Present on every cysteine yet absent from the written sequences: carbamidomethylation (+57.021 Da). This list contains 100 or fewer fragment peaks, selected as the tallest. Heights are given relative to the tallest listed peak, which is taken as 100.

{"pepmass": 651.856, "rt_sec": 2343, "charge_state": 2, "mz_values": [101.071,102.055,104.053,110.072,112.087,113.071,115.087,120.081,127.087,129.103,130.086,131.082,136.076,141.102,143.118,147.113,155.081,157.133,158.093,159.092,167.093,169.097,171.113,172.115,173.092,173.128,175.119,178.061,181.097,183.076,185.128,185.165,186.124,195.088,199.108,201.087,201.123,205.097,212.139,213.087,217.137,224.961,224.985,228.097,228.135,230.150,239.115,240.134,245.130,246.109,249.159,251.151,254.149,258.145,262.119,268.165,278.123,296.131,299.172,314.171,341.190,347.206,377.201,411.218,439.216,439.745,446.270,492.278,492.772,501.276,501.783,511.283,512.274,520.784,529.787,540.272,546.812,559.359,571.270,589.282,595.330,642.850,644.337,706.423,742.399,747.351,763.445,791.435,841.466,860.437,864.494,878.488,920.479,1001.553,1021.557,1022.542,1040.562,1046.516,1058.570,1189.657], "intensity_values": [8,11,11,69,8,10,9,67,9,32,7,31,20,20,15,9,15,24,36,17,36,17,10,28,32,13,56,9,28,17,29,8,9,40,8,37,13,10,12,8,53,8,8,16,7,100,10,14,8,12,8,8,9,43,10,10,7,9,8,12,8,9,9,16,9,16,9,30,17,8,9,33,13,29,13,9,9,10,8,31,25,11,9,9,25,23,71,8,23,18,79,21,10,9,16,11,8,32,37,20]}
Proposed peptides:
1. MIGHTGFLVTAR - 99%
Mods: none | Share of listed intensity explained: 35% | From protein: tRNA (adenine(58)-N(1))-methyltransferase TrmI (OGH68_06905, A0ABY6I380) | Protein positions: 254-265 | Protein's organism: Streptomyces peucetius | Measured neutral mass: 1301.697 Da
What each peak is: y8+ 864.494 | y7+ 763.445 | immonium H 110.072 | immonium F 120.081 | y1+ 175.119 | a2+ 217.137 | y10+ 1058.570 | y1-NH3+ 158.093 | y9-H2O++ 492.278 | y10-H2O++ 520.784 | y9-NH3++ 492.772 | a4+ 411.218 | y10++ 529.787 | p-H2O++ 642.850 | immonium M 104.053 | y5+ 559.359 | y9+ 1001.553 | b4+ 439.216 | y3+ 347.206 | y6+ 706.423 | y4+ 446.270 | y9++ 501.276 | immonium R-NH3 112.087 | b2+ 245.130 | y10-H2O+ 1040.562

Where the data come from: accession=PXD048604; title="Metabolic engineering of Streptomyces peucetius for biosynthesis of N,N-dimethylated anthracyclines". Sample source (organism): Streptomyces peucetius subsp. caesius. The digesting enzyme was trypsin. Acquisition details: instrument Q Exactive HF, fragmentation HCD.